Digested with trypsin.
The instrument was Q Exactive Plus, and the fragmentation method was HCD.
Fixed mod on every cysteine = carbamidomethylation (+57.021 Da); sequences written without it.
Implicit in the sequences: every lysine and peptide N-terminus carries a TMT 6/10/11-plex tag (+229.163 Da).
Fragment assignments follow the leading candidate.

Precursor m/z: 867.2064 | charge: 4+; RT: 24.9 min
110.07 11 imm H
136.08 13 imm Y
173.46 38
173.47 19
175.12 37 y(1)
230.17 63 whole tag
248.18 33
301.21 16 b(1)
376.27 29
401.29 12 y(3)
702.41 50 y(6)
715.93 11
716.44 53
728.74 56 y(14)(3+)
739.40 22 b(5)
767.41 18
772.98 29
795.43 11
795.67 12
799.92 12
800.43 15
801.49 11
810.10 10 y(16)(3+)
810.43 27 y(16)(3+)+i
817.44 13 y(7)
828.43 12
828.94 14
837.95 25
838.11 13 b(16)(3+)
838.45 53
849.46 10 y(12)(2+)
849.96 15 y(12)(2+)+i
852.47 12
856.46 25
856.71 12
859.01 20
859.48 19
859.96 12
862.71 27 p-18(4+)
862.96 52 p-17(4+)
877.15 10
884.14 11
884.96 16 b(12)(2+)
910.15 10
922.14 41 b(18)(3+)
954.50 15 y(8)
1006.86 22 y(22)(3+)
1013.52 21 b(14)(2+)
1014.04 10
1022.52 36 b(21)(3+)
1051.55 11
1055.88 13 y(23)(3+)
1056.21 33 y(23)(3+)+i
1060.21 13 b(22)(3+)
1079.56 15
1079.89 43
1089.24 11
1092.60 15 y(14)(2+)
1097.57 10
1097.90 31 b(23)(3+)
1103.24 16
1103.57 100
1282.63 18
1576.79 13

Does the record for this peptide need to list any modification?
No, nothing to report.

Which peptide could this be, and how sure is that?
AFAGYLGEEDKEAWKEHDATELIR (confidence 99%)